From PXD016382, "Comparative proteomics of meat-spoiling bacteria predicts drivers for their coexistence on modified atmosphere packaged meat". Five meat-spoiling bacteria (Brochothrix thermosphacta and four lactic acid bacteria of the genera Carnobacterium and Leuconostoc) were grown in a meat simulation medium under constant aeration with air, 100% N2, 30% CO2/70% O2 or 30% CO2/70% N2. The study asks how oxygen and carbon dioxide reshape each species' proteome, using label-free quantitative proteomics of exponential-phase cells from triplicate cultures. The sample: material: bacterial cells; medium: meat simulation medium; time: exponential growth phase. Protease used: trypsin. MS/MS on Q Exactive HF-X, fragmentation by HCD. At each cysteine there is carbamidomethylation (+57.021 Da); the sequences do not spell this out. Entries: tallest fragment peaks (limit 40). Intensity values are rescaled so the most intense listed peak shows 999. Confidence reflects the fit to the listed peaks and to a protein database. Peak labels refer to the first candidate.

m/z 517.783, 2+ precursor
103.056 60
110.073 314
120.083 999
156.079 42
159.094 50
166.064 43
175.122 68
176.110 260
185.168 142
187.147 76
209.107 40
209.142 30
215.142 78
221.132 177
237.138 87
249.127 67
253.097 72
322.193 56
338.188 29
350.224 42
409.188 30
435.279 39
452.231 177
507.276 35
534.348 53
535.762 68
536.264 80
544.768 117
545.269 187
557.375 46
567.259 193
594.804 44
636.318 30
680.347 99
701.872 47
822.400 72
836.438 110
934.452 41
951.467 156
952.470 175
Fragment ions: 120.083 (imm(F)), 159.094 (imm(W)), 175.122 (y_1), 185.168 (a_2), 322.193 (y_2), 507.276 (y_4), 636.318 (y_5), 822.400 (y_6)
Candidate: VIWEGQFR (0.99)
Modifications: none | Formula: C49H71N13O12 | Monoisotopic mass: 1033.5345 Da | Cleavages seen: 5 of 7